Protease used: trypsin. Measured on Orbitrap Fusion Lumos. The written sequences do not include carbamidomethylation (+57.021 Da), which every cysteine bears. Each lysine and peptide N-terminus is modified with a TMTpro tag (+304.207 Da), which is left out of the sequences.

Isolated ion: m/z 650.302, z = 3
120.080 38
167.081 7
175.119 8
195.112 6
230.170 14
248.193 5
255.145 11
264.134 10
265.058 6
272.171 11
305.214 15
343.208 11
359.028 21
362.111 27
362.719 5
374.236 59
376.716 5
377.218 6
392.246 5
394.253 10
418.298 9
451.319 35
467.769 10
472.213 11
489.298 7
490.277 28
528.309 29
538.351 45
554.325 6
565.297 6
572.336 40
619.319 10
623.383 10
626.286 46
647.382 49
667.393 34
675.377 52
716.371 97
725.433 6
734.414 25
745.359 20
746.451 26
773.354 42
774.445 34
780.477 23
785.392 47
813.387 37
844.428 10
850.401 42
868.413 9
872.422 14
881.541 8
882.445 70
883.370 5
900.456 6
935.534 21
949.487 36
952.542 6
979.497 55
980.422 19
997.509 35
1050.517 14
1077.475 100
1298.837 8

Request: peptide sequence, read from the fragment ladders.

The precursor at m/z 650.302, charge 3+, has a neutral mass of 1947.884 Da.

y ladder as read from the C-terminus, with water plus a proton (19.018) as the base:
y1 175.119: +156.101 = R
y2 272.171: +97.052 = P
y3 343.208: +71.037 = A
y4 490.277: +147.069 = F
y5 619.319: +129.042 = E
y6 716.371: +97.052 = P
y7 883.370: +166.999 = S(+79.97)
y8 980.422: +97.052 = P
y9 1077.475: +97.053 = P
Delta mass, final y ion to intact peptide (MH+): 871.42 = a gap, left open

The b ions, taken from the N-terminus, build up from a proton (1.007):
b1 472.213: +471.206 = S(+79.97) with the terminal +304.21
b3 626.286: +154.073 = possibly G + P
b4 773.354: +147.068 = F
b5 872.422: +99.068 = V

Together the steps give S(ph){154.073}FVPPS(ph)PEFAPR, with each open stretch written as its mass.

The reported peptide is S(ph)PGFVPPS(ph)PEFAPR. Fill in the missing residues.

The gap of 154.073 is PG, calculated 154.074.
The peptide's calculated mass is 1947.886 Da.

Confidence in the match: 99%
Assigned peaks: 120.080 is immonium F, 175.119 is y_1, 195.112 is int PP, 255.145 is y_2-NH3, 265.058 is int PS(ph), 272.171 is y_2, 305.214 is intact tag, 343.208 is y_3, 362.111 is int PPS(ph), 472.213 is b_1, 490.277 is y_4, 528.309 is b_3-H3PO4, 619.319 is y_5, 626.286 is b_3, 675.377 is b_4-H3PO4, 716.371 is y_6, 745.359 is a_4, 773.354 is b_4, 774.445 is b_5-H3PO4, 785.392 is y_7-H3PO4, 844.428 is a_5, 872.422 is b_5, 882.445 is y_8-H3PO4, 883.370 is y_7, 979.497 is y_9-H3PO4, 980.422 is y_8, 1077.475 is y_9